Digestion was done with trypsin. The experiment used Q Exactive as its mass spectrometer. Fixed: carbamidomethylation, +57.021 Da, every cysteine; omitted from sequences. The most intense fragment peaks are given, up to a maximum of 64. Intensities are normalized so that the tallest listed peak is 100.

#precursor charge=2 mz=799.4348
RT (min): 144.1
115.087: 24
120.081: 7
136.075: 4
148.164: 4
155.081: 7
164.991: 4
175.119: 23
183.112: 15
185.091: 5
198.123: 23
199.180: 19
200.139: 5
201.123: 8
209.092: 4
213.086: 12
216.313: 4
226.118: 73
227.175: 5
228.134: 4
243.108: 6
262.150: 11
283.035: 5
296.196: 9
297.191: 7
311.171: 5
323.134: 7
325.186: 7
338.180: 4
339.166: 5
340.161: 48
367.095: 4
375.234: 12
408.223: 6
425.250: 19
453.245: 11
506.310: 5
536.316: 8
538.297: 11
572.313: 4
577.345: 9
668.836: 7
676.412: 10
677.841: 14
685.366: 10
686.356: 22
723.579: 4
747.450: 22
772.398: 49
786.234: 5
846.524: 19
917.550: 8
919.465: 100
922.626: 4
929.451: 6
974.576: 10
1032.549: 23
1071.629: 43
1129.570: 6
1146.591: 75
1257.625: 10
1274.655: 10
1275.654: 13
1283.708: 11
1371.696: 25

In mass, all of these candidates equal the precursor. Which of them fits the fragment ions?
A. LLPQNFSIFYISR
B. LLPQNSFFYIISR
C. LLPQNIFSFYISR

It is C, LLPQNIFSFYISR.

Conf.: 90%
Marked peaks: {"175.119": "y_1", "262.150": "y_2", "375.234": "y_3", "538.297": "y_4", "685.366": "y_5", "772.398": "y_6", "919.465": "y_7", "1032.549": "y_8", "1146.591": "y_9", "1274.655": "y_10", "1371.696": "y_11", "686.356": "y_11^2", "227.175": "b_2", "1129.570": "y_9-17", "1257.625": "y_10-17", "677.841": "y_11-17^2", "199.180": "a_2", "183.112": "int(IS-18)", "198.123": "int(PQ-28)", "200.139": "int(NI-28)", "201.123": "int(IS)", "226.118": "int(PQ)", "228.134": "int(NI)", "243.108": "int(QN)", "340.161": "int(PQN)", "453.245": "int(LPQN)", "120.081": "Imm-F", "136.075": "Imm-Y", "1275.654": "y_10 13C"}